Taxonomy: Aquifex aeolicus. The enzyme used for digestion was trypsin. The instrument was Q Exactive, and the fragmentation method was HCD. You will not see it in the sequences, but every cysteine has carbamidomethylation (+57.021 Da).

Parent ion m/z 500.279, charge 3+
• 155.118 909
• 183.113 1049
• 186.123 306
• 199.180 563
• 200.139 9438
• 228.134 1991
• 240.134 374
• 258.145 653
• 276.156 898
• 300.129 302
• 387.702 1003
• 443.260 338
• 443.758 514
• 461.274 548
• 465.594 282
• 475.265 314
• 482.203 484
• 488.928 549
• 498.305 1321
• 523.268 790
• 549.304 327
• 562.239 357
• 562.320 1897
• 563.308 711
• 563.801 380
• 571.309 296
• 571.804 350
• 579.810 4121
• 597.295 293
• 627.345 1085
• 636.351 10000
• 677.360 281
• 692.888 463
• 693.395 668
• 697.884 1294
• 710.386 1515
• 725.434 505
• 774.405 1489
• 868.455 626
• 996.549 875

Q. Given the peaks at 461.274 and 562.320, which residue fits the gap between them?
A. The spacing of 101.046 matches threonine (T), whose residue mass is 101.048.

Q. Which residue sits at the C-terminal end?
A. Lysine, symbol K.

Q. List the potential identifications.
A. NIIIRDPDTGKEK
Chance of being right: 99%

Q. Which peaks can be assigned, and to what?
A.
- y2, 276.156
- y4, 461.274
- y5, 562.320
- y7, 774.405
- y7++, 387.702
- y9++, 523.268
- y10++, 579.810
- y11++, 636.351
- y12++, 692.888
- b2, 228.134
- b6, 725.434
- y2-H2O, 258.145
- y4-H2O, 443.260
- y11-H2O++, 627.345
- a2, 200.139
- internal GK, 186.123
- internal IIRD, 498.305
- y12++ isotope, 693.395